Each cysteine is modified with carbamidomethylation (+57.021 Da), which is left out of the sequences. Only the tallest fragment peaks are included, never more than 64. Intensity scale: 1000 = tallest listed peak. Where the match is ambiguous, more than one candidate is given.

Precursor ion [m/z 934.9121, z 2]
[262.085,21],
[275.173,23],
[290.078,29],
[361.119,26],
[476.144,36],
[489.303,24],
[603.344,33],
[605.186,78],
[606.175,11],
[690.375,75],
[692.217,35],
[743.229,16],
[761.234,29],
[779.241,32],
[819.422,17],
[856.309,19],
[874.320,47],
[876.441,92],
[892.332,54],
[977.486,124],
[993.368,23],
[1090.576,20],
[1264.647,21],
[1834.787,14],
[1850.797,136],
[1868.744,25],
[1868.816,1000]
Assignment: CEADESSITGESNTIQK
Match probability: 99%
Mods: only the fixed ones | Precursor mass error: -0.5 ppm | Cleavages seen: 13 of 16 | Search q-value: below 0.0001 | Protein match: Calcium-transporting ATPase 2 (PMC1, P38929) | Residues: 235-251 | Residues whose order the peaks leave open: C1-E2, T14-I15, Q16-K17
Ions assigned: a2 262.085; y2 275.173; b2 290.078; b3 361.119; b4 476.144; y4 489.303; y5 603.344; b5 605.186; y6 690.375; b6 692.217; b7-H2O 761.234; b7 779.241; y7 819.422; b8-H2O 874.320; y8 876.441; b8 892.332; y9 977.486; b9 993.368; y10 1090.576; y12 1264.647; prec 1868.816

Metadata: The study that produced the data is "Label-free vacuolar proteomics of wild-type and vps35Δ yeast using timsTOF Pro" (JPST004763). The sample is from Saccharomyces cerevisiae. Conditions of this sample: strain: BY4741; material: isolated vacuoles; genotype: vps35 deletion; time: stationary phase. Digestion of the proteins employed trypsin. Source instrument: timsTOF Pro.